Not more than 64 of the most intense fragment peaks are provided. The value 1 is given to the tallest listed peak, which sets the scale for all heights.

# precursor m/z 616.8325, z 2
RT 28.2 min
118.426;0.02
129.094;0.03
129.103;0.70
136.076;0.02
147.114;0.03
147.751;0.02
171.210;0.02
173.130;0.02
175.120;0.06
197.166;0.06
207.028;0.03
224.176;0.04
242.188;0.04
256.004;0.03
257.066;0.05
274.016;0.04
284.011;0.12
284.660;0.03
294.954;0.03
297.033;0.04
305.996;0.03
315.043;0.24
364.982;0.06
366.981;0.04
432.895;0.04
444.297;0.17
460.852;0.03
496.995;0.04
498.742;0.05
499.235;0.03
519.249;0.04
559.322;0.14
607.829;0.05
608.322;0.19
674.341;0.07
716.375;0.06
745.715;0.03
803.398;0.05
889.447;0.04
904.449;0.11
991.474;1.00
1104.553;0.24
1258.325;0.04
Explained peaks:
mz,ion
175.12,y1
444.30,y4
559.32,y5
803.40,y7
904.45,y8
991.47,y9
1104.55,y10
242.19,b2
674.34,b6
224.18,b2-H2O
607.83,parent-H2O^2+
608.32,parent-NH3^2+
Potential peptides: {"KISTEDDGLVR": "very strong"}
Elemental formula: C51H89N15O20 | Theoretical neutral mass: 1231.6408 Da | Mass error: +7.8 ppm | Bonds covered: 7 of 10 | Species: Homo sapiens | Measured neutral mass: 1231.650 Da

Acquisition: Sample organism: Homo sapiens. Fragmentation = HCD.